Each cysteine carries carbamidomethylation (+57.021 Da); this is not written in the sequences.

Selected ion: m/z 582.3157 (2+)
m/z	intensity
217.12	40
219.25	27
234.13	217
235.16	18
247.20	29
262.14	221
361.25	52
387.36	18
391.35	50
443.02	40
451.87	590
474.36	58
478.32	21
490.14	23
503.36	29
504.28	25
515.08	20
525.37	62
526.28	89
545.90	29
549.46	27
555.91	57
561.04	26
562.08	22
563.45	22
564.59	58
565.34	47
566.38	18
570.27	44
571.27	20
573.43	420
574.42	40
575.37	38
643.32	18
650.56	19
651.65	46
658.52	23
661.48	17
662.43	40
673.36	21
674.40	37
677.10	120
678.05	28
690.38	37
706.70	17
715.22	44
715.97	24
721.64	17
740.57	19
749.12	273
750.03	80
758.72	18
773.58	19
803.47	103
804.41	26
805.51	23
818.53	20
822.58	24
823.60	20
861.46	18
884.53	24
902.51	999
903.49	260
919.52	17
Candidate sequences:
1) NFPTMVSVLR | very high, 99%
Modifications: none; Elemental formula: C52H86N14O14S; Calculated monoisotopic mass: 1162.6169 Da; Error: -0.0 ppm; Matched intensity: 49%; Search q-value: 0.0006; Precursor neutral mass: 1162.617 Da; Order taken from the database: N1-F2, P3-V6, S7-R10
Annotation: 234.13 = a2, 262.14 = b2, 451.87 = y8^2+, 474.36 = y4, 673.36 = b6-17, 690.38 = b6, 884.53 = y8-18, 902.51 = y8, 903.49 = y8 M+1

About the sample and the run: The specimen is from Magallana gigas. Sample conditions: material: gill mitochondria; extract: phosphoprotein-enriched mitochondrial proteins. Protein cleavage by trypsin. Peptides were fragmented with CID. The fragment scans are low resolution (about ±0.5 m/z).